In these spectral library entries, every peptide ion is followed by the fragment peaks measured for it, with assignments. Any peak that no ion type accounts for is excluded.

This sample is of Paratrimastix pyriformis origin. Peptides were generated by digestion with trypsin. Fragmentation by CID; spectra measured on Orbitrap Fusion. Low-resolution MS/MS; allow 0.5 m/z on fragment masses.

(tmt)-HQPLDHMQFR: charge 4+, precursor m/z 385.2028
	184.24;8 b1++
	248.31;32 b2++
	291.36;21 y4++
	319.96;10 b6+++
	322.24;10 y2
	348.62;28 y8+++
	353.28;2 b4++
	359.74;8 y5++
	363.77;43 b7+++
	367.25;51 b1
	368.32;6 b1 isotope
	410.80;6 b5++
	417.28;13 y6++
	450.43;25 y3
	473.91;10 y7++
	479.38;23 b6++
	495.24;8 b2
	513.45;12 y8-H2O++
	522.38;100 y8++
	581.29;11 y4
	582.42;2 y4 isotope
	820.39;2 b5
	833.49;2 y6
Posterior probability: 99%

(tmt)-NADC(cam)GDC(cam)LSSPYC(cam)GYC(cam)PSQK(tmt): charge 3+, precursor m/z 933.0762
	344.83;5 y4++
	424.91;15 y5++
	504.53;5 y2
	530.26;5 b3
	534.90;4 y7++
	591.35;4 y3
	615.04;21 y8++
	646.41;5 b10-H2O++
	688.41;68 y4
	736.03;3 y10-H2O++
	745.24;100 y10++
	788.76;46 y11++
	831.60;6 y5-NH3
	832.38;13 y12++
	848.43;42 y5
	862.31;7 b6
	865.69;6 b13++
	975.72;22 b15++
	1011.51;5 y6
	1012.61;3 y6 isotope
	1022.44;8 b7
	1023.53;4 b7 isotope
	1055.41;8 b16++
	1068.59;14 y7
	1069.57;7 y7 isotope
	1135.59;24 b8
	1136.59;12 b8 isotope
	1204.68;4 b9-H2O
	1222.62;24 b9
	1228.65;6 y8
	1229.64;4 y8 isotope
	1291.63;10 b10-H2O
	1309.68;46 b10
	1310.67;31 b10 isotope
	1488.85;8 y10
	1489.82;7 y10 isotope
	1569.77;8 b12
	1570.73;6 b12 isotope
	1950.02;3 b15
	1951.05;5 b15 isotope
Posterior probability: 99%

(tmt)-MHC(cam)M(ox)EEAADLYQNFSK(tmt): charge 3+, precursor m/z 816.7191
	376.33;12 y1
	463.31;38 y2
	464.27;8 y2 isotope
	498.33;3 b2
	532.35;7 b6++
	567.71;8 b7++
	610.37;30 y3
	611.38;9 y3 isotope
	661.11;100 b9++
	707.37;4 y4-NH3
	717.20;25 b10++
	724.40;39 y4
	725.41;12 y4 isotope
	790.06;12 b11-H2O++
	805.22;27 b4
	835.52;12 y5-NH3
	836.53;4 y5-NH3 isotope
	852.49;26 y5
	853.43;13 y5 isotope
	863.22;54 b12++
	920.33;59 b13++
	993.90;76 b14++
	998.56;7 y6-NH3
	999.60;3 y6-NH3 isotope
	1015.58;20 y6
	1016.61;13 y6 isotope
	1027.89;3 b15-H2O++
	1037.22;21 b15++
	1205.60;2 b8
	1320.59;3 b9
	1433.67;3 b10
Posterior probability: 85%
Alternatives: (tmt)-M(ox)HC(cam)MEEAADLYQNFSK(tmt) (15%)

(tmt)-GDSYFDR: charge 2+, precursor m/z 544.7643
	158.09;4 y1-NH3
	175.14;31 y1
	273.11;6 y2-NH3
	384.34;6 b2-H2O
	402.23;61 b2
	420.21;7 y3-NH3
	489.31;6 b3
	535.94;71 precursor-H2O++
	634.38;4 b4-H2O
	652.23;23 b4
	669.35;3 y5-H2O
	687.24;57 y5
	771.34;3 a5
	781.43;3 b5-H2O
	799.37;24 b5
	914.46;100 b6
Posterior probability: 99%

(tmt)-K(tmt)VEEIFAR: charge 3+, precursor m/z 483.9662
	175.24;16 y1
	294.36;16 b1++
	343.88;12 b2++
	393.20;5 y3
	408.46;36 b3++
	472.99;81 b4++
	478.01;21 precursor-H2O+++
	506.35;22 y4
	507.42;4 y4 isotope
	529.54;70 b5++
	603.01;100 b6++
	635.35;15 y5
	636.43;4 y5 isotope
	638.80;95 b7++
	764.35;8 y6
	765.38;3 y6 isotope
	863.39;8 y7
Posterior probability: 99%